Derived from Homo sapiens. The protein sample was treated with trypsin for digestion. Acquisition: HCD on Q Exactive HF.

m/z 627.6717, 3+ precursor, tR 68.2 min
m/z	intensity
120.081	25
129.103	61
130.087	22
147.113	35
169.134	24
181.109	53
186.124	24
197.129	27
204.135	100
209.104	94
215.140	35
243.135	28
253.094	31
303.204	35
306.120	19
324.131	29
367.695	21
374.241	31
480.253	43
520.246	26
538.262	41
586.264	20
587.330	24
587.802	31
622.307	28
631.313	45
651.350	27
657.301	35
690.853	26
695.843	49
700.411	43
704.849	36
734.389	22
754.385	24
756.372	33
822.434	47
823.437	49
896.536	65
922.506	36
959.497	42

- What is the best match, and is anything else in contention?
  HAN(+0.98)TLITAVHDSFVAVGK - 0.99

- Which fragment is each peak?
  immonium F at 120.081; y1-H2O at 129.103; y1-NH3 at 130.087; y1 at 147.113; a2 at 181.109; y2-H2O at 186.124; internal-TL-H2O at 197.129; y2 at 204.135; b2 at 209.104; internal-TL at 215.140; internal-HD at 253.094; y3 at 303.204; b3-H2O at 306.120; b3 at 324.131; b7-H2O++ at 367.695; y4 at 374.241; y9++ at 480.253; b5 at 538.262; b11++ at 587.802; b12-H2O++ at 622.307; b12++ at 631.313; b6 at 651.350; b13-H2O++ at 695.843; b13++ at 704.849; b7-H2O at 734.389; b14++ at 754.385; y8 at 822.434; b8 at 823.437; b9 at 922.506; y9 at 959.497